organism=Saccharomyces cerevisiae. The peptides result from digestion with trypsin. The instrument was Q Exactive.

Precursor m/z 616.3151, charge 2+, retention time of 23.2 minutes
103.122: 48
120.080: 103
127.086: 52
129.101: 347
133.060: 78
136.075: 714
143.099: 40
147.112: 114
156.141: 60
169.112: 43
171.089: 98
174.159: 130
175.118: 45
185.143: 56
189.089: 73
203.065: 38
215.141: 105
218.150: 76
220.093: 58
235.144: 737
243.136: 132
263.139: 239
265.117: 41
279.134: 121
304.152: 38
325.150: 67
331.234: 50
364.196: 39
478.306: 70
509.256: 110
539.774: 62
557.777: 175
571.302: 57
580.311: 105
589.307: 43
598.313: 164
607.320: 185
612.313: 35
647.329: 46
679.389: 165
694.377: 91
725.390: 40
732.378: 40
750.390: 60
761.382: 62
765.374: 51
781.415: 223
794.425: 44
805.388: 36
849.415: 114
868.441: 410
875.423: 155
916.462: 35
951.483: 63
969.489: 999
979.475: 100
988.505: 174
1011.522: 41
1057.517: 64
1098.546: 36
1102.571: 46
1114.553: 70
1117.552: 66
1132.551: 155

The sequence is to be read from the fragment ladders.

Precursor at m/z 616.3151 and 2+, hence neutral mass 1230.616 Da.

y series (read from the C-terminus; start 19.018, water plus a proton):
y1 147.112: +128.094 = K
y2 218.150: +71.038 = A
y3 331.234: +113.084 = L/I
y4 478.306: +147.072 = F
y6 694.377: +216.071 = perhaps D + T, or E + S (order unknown)
y7 781.415: +87.038 = S
y8 868.441: +87.026 = S
y9 969.489: +101.048 = T
y10 1132.551: +163.062 = Y
MH+ exceeds the last y ion by 99.07, corresponding to V

Partial sequence: VYTSS(216.071 Da)FLAK. Mass does not tell L from I, so L stands for either.

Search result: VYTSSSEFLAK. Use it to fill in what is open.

216.071 = SE (calculated 216.075)
Total: 1230.613 Da calculated, 1230.616 Da from the precursor.

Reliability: 0.99
Peak labels: 120.080 -> imm. F | 129.101 -> y1-H2O | 136.075 -> imm. Y | 147.112 -> y1 | 189.089 -> internal-TS | 218.150 -> y2 | 235.144 -> a2 | 263.139 -> b2 | 265.117 -> internal-YT | 331.234 -> y3 | 478.306 -> y4 | 557.777 -> y10-H2O^2+ | 694.377 -> y6 | 781.415 -> y7 | 868.441 -> y8 | 951.483 -> y9-H2O | 969.489 -> y9 | 1132.551 -> y10